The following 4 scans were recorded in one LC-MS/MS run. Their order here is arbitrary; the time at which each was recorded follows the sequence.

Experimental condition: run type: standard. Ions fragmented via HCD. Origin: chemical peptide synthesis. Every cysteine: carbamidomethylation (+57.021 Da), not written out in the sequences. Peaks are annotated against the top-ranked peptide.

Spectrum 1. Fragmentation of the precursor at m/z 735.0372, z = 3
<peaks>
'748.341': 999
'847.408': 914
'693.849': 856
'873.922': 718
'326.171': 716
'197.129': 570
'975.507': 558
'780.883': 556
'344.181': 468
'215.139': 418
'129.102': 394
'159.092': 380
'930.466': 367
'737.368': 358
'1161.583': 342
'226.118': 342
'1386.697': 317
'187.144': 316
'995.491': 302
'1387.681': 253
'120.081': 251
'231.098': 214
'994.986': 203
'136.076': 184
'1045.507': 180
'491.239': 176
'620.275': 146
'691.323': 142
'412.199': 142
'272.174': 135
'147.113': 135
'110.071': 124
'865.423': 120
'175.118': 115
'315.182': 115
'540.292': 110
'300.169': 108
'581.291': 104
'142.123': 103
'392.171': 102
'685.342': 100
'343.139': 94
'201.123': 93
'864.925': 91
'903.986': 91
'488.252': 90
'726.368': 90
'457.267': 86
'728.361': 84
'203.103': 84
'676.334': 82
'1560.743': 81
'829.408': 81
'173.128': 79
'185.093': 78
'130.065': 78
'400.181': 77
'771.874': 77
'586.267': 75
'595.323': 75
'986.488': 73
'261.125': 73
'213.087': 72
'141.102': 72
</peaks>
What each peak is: 748.34 y7, 847.41 y8, 693.85 y12²⁺, 873.92 y15²⁺, 326.17 b3-H2O, 197.13 b2-H2O, 975.51 y9, 780.88 y14²⁺, 344.18 b3, 215.14 b2, 159.09 immonium W, 930.47 y16²⁺, 737.37 y13²⁺, 1161.58 y10, 226.12 PQ internal, 1386.70 y12, 187.14 a2, 995.49 y17²⁺ iso1, 231.10 TE internal, 994.99 y17²⁺, 1045.51 y18²⁺, 491.24 y4, 620.28 y5, 691.32 y6, 412.20 PQW internal, 272.17 LW-CO internal, 865.42 y15-H2O²⁺ iso1, 175.12 y1, 315.18 WK internal, 540.29 PQWK internal, 300.17 LW internal, 581.29 y10²⁺, 392.17 y3, 685.34 y12-NH3²⁺, 864.93 y15-H2O²⁺, 488.25 y9²⁺, 457.27 b4, 728.36 y13-H2O²⁺, 203.10 TE-CO internal, 1560.74 y14, 829.41 y8-H2O, 185.09 SP internal, 400.18 SSPQ internal, 771.87 y14-H2O²⁺, 986.49 b17²⁺, 213.09 TE-H2O internal
Candidate peptides:
1. ITELWSSPQWKVGAEVCGR: 0.99
RT (min): 42.5

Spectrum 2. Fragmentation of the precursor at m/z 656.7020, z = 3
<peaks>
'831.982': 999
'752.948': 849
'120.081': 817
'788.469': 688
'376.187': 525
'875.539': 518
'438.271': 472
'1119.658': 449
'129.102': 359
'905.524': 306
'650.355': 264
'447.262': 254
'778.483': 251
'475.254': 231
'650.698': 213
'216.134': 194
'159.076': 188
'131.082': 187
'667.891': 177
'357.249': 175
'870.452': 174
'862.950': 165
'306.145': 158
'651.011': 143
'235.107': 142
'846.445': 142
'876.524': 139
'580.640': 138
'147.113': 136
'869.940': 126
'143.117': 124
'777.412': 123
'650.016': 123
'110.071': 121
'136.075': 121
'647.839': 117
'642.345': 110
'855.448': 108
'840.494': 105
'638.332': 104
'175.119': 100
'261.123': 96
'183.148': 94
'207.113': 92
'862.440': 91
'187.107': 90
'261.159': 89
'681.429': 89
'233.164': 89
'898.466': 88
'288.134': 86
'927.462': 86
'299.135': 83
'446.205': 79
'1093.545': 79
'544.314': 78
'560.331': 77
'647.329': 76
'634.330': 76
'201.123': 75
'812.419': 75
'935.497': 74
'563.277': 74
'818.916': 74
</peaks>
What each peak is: 831.98 y16²⁺, 752.95 y14²⁺, 120.08 immonium F, 788.47 y15²⁺, 875.54 y8, 438.27 y8²⁺, 1119.66 y10, 129.10 y1-H2O, 905.52 y17²⁺, 778.48 y7, 650.70 prec-H2O³⁺, 216.13 SK internal, 159.08 b2, 131.08 a2, 667.89 y12²⁺, 357.25 y3, 306.15 b3, 235.11 FS internal, 846.45 b17-NH3²⁺, 147.11 y1, 207.11 FS-CO internal, 681.43 y6, 288.13 b3-H2O, 446.21 b5-H2O, 560.33 y10²⁺, 201.12 LS internal
Candidate peptides:
1. SAFSAGLSKPFPPPNIPIK: 0.99
RT (min): 43.4

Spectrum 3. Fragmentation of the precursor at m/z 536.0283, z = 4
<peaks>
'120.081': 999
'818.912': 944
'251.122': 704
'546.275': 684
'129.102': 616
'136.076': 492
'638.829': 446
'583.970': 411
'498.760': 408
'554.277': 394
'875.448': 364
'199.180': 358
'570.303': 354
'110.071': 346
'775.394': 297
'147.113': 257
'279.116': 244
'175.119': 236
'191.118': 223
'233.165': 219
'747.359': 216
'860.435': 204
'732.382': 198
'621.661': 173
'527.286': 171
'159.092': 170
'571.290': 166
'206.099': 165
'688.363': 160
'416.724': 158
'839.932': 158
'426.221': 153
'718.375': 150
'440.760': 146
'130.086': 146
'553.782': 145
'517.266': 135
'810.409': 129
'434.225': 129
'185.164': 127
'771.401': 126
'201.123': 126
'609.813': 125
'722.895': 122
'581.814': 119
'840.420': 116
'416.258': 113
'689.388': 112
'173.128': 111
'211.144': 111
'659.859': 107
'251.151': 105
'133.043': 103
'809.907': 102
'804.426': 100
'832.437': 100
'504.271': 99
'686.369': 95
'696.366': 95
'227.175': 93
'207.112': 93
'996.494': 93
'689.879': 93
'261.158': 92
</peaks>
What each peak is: 120.08 immonium F, 818.91 y15²⁺, 251.12 a2, 546.28 y15³⁺, 638.83 y11²⁺, 583.97 y16³⁺, 875.45 y16²⁺, 199.18 LI-CO internal, 570.30 y10²⁺, 110.07 immonium H, 775.39 y14²⁺, 279.12 b2, 175.12 y1, 233.17 FL-CO internal, 621.66 y17³⁺, 688.36 y12²⁺, 426.22 y11³⁺, 440.76 y7²⁺, 517.27 y14³⁺, 810.41 y15-H2O²⁺ iso1, 201.12 IS internal, 173.13 IS-CO internal, 809.91 y15-H2O²⁺, 227.18 LI internal, 261.16 FL internal
Candidate peptides:
1. MFLISSSVHGSDEHGRLLR: 0.99
RT (min): 34.4

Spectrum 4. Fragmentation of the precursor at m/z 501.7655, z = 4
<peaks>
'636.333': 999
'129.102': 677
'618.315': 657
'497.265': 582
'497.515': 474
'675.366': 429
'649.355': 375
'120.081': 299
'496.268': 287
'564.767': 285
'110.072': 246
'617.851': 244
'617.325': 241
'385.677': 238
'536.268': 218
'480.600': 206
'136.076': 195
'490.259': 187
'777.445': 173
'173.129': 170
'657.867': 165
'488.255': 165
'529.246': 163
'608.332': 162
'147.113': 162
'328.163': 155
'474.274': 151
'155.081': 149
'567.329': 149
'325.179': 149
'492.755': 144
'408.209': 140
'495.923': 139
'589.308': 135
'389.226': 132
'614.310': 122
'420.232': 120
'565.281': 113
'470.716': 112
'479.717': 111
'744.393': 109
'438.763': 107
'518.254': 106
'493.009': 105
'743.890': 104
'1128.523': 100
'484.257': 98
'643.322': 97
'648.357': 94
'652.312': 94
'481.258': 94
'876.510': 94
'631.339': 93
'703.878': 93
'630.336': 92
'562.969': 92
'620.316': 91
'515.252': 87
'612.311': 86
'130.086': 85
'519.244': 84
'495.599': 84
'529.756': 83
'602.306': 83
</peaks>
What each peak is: 636.33 y18³⁺, 129.10 y1-H2O, 497.27 prec-H2O⁴⁺, 497.52 prec-NH3⁴⁺, 675.37 y13²⁺, 649.36 y6, 496.27 y14³⁺, 564.77 b11²⁺, 110.07 immonium H, 617.85 y12²⁺, 617.33 y17³⁺, 385.68 b7²⁺, 536.27 y5, 136.08 immonium Y, 490.26 b14³⁺, 777.45 y7, 529.25 b10²⁺, 147.11 y1, 328.16 b6²⁺, 474.27 y9²⁺, 155.08 b2, 567.33 y11²⁺, 325.18 y6²⁺, 408.21 y4, 389.23 y7²⁺, 614.31 b12²⁺, 470.72 b9-H2O²⁺, 479.72 b9²⁺, 744.39 y14²⁺ iso1, 438.76 y8²⁺, 518.25 b5, 743.89 y14²⁺, 1128.52 b11, 876.51 y8, 631.34 y6-H2O, 562.97 y16³⁺, 130.09 y1-NH3, 519.24 y5-NH3
Candidate peptides:
1. PGYSLHDTSVAVKIQSSSK: 0.99
RT (min): 28.9